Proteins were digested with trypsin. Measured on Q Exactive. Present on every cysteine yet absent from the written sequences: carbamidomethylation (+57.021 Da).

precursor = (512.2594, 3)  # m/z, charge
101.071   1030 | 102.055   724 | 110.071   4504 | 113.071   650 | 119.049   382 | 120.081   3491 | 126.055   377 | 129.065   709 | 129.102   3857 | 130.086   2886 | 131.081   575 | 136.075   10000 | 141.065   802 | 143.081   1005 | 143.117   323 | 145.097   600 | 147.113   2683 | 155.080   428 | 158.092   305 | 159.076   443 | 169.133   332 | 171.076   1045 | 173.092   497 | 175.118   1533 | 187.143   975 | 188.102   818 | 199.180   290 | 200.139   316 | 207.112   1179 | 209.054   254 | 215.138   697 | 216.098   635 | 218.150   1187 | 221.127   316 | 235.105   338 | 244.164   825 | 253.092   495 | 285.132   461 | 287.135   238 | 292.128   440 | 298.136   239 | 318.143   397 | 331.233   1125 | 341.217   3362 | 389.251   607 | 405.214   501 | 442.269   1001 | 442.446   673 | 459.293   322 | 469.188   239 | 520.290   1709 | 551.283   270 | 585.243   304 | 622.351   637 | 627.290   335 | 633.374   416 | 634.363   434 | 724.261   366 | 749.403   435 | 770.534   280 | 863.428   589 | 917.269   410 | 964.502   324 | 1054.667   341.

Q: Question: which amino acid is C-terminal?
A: Lysine, K.

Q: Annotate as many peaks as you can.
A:
Imm-Q: 101.071
Imm-H: 110.071
Imm-F: 120.081
y1-H2O: 129.102
y1-NH3: 130.086
Imm-Y: 136.075
int. TA-CO: 145.097
y1: 147.113
int. TA-H2O: 155.080
int. TA: 173.092
a2: 188.102
y2-H2O: 200.139
b2: 216.098
y2: 218.150
int. HD: 253.092
int. FH: 285.132
b3: 287.135
int. YQ: 292.128
y3: 331.233
int. LYQ: 405.214
y4-NH3: 442.269
y4: 459.293
y9++: 551.283
y5: 622.351
y8: 964.502

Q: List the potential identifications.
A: {"NTAFHDNLYQLAK": "99%"}

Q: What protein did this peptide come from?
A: Uncharacterized protein (HMPREF9195_02257, A0AA87NPT2, Treponema medium), residues 4 to 16.

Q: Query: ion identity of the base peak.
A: What appears at m/z 136.075 is Imm-Y, namely the immonium ion of tyrosine.